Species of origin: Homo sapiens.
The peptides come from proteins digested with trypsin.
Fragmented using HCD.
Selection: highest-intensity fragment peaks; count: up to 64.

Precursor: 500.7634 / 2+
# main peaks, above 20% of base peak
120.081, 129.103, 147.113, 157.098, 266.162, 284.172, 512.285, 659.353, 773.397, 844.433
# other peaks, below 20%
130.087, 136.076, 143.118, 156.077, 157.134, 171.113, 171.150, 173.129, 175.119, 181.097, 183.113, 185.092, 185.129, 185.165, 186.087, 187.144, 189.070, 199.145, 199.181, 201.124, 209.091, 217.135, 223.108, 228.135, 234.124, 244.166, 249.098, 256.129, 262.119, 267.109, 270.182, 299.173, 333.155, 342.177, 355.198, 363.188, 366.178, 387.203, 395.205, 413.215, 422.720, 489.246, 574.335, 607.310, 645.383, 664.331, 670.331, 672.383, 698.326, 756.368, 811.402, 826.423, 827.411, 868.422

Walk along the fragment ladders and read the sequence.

With a charge of 2+, the precursor at m/z 500.7634 amounts to 999.512 Da as a neutral molecule.

y series | from C-terminus | start H2O + H+ (19.018):
y1 147.113: +128.095 = K
y2 284.172: +137.059 = H
y3 413.215: +129.043 = E
y4 512.285: +99.070 = V
y5 659.353: +147.068 = F
y6 773.397: +114.044 = N
y7 844.433: +71.036 = A
What remains between the final y ion and the whole peptide (MH+)? 156.09 = perhaps R, or G + V (order unknown)

The b-ion series, read from the N-terminus, with a start of 1.007 (one proton):
b 157.098: +156.091 = perhaps R, or G + V (order unknown)
b 228.135: +71.037 = A
b 342.177: +114.042 = N
b 489.246: +147.069 = F

The steps fix (156.091 Da)ANFVEHK, where a mass stands for residues that they leave open.

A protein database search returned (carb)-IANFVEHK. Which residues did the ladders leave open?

(carb)-I weighs 156.090, for the gap of 156.091.
The peptide's calculated mass is 999.514 Da.

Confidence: 0.99
Peak annotations: a1 (129.103); y7 (844.433); imm F (120.081); b1 (157.098); y2 (284.172); y6 (773.397); y5 (659.353); y1 (147.113); y2-H2O (266.162); y4 (512.285); y3 (413.215); y3-H2O (395.205); y1-NH3 (130.087); b2 (228.135); y7-NH3 (827.411); internal EH (267.109); y6-NH3 (756.368); internal ANF (333.155); internal AN (186.087); internal EH-H2O (249.098); y6²⁺ (387.203); internal NF-CO (234.124); internal VEH (366.178); b3 (342.177); y7-H2O (826.423); y7²⁺ (422.720); b4 (489.246); internal NF (262.119)